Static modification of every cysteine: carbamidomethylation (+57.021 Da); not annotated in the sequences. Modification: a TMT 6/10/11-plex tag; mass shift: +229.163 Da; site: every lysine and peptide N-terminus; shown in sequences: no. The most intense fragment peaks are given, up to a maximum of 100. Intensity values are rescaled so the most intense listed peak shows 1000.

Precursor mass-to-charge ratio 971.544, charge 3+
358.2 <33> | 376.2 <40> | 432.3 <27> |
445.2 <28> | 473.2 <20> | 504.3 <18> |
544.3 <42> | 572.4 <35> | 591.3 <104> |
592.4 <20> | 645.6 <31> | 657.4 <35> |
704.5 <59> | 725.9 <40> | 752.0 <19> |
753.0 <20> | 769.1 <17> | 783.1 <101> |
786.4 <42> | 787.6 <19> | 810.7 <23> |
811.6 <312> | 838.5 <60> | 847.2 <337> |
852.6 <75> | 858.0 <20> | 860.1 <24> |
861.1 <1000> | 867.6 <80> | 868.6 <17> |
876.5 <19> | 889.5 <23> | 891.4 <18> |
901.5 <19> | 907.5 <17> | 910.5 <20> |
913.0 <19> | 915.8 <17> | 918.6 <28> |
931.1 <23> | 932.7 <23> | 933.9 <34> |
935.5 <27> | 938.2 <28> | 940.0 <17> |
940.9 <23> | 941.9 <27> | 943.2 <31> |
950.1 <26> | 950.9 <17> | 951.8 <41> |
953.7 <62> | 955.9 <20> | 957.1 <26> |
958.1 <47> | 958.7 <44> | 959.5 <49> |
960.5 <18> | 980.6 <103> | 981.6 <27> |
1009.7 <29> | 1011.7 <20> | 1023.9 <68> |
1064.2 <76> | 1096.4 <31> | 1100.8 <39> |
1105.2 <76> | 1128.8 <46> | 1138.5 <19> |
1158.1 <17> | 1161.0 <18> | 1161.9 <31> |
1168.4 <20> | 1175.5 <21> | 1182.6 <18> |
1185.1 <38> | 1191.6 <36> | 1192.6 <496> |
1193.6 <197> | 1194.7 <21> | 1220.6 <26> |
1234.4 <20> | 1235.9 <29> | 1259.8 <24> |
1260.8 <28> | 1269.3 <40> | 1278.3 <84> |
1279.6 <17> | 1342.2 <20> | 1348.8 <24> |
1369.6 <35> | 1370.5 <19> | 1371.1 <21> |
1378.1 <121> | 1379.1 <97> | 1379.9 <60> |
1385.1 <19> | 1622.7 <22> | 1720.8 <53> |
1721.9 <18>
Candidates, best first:
1. QSVIEKFCNGVPDIYISQK (prob. 99%)
Modified residues: only the fixed ones
Cleavages seen: 15 of 18
Protein: Transcription elongation factor SPT5 (SPT5, P27692)
Residues: 342-360
Species: Saccharomyces cerevisiae
Residues the ladder does not order: K6-F7, P12-D13, S17-Q18
Labelled peaks: 376.2 [y1], 445.2 [b2], 544.3 [b3], 591.3 [y3], 592.4 [y3 M+1], 657.4 [b4], 704.5 [y4], 725.9 [b8²⁺], 783.1 [b9²⁺], 786.4 [b5], 787.6 [b5 M+1], 811.6 [b10²⁺], 861.1 [b11²⁺], 867.6 [y5], 868.6 [y5 M+1], 980.6 [y6], 981.6 [y6 M+1], 1064.2 [y14²⁺], 1105.2 [b15²⁺], 1128.8 [y15²⁺], 1185.1 [y16²⁺], 1192.6 [y8], 1193.6 [y8 M+1], 1278.3 [y18²⁺], 1348.8 [y10], 1622.7 [y12], 1720.8 [b11], 1721.9 [b11 M+1]

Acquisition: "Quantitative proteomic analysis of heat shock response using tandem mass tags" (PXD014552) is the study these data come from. Sample source (organism): Saccharomyces cerevisiae. Yeast proteome changes during the heat shock response were quantified with TMT 2-plex labelling to assess the precision of peptide-level quantitation using multinotch MS3. Each labelled mix combines two conditions, was fractionated by basic-pH reversed-phase chromatography, and was analysed as a series of fractions; three such experiments were run. The sample: run type: fraction series; method: TMT 2-plex, multinotch SPS-MS3, Orbitrap Fusion; fraction: super-fraction 5. Fragment masses are of low resolution, good to about 0.5 m/z.